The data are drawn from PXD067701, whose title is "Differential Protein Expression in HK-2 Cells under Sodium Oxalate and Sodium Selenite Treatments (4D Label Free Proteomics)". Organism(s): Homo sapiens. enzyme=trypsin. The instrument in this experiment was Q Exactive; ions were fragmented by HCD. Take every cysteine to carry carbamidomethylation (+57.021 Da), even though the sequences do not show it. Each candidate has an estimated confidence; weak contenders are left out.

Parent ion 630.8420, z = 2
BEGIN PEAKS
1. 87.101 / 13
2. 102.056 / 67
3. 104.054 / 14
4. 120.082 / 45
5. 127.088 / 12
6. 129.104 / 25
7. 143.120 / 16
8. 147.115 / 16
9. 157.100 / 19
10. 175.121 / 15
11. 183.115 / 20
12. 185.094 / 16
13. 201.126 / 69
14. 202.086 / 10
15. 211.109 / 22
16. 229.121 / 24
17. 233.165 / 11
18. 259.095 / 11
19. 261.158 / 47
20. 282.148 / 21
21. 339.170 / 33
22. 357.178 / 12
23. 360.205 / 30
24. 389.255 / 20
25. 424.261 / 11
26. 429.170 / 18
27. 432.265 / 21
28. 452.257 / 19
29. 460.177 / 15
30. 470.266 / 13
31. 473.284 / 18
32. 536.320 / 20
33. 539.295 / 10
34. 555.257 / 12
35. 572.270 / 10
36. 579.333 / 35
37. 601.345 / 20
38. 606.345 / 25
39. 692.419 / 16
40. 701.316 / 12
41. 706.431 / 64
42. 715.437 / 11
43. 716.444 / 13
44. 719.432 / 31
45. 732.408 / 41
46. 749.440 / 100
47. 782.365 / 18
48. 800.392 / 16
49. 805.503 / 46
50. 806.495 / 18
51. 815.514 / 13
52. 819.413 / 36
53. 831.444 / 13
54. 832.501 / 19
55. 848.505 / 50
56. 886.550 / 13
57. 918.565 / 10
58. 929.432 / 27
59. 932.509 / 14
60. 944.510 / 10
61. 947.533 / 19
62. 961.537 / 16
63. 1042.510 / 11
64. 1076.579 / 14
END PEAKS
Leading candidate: SPEDIIGNIFR
Match confidence: 0.90
Elemental formula: C56H89N15O18
Calculated monoisotopic mass: 1259.6510 Da
Precursor mass error: +14.6 ppm
Explained intensity: 19%
Cleavages seen: 6 of 10
Protein: Replication factor C subunit 2 (RFC2, P35250)
Location: 291-301
Organism: Homo sapiens
Measured neutral mass: 1259.669 Da
Peptide ends: one end was not made by the enzyme
Order not fixed by the main ion series: S1-P2, G7-F10
Peak annotations: 102.056 -> Imm-E; 120.082 -> Imm-F; 157.100 -> a2; 175.121 -> y1; 185.094 -> b2; 429.170 -> b4; 606.345 -> y5; 719.432 -> y6; 832.501 -> y7; 947.533 -> y8; 1076.579 -> y9